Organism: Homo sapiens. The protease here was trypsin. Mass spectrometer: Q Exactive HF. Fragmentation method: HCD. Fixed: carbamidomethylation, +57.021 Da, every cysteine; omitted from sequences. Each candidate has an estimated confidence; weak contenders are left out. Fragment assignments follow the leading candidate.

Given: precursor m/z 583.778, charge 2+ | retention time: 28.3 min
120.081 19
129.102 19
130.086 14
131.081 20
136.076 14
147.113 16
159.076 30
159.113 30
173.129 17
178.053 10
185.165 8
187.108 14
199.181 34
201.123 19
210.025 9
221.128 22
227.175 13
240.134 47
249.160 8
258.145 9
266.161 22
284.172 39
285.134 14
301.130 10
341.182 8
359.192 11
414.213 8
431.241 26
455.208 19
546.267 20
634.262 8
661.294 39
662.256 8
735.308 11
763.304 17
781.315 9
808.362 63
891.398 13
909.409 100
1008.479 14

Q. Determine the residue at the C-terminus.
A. K, lysine.

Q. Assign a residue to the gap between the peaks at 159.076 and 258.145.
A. Spacing 99.069 -> valine (V), residue mass 99.068.

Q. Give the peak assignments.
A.
147.113: y1
284.172: y2
431.241: y3
546.267: y4
661.294: y5
808.362: y6
909.409: y7
455.208: y7++
1008.479: y8
159.076: b2
258.145: b3
359.192: b4
129.102: y1-H2O
130.086: y1-NH3
266.161: y2-H2O
414.213: y3-NH3
891.398: y7-H2O
240.134: b3-H2O
341.182: b4-H2O
131.081: a2
159.113: int(SV-CO)
173.129: int(VT-CO)
187.108: int(SV)
201.123: int(VT)
285.134: int(FH)
120.081: imm F

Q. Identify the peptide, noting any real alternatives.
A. ASVTFDDFHK
ID confidence: confident
Runners-up: none

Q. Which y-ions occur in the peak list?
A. y1, y2, y3, y4, y5, y6, y7 and y8.

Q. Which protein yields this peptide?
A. Major vault protein (MVP, Q14764), residues 584 to 593.

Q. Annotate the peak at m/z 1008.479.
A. Peak m/z 1008.479 -> y8: the last 8 residues (VTFDDFHK), charge 1+.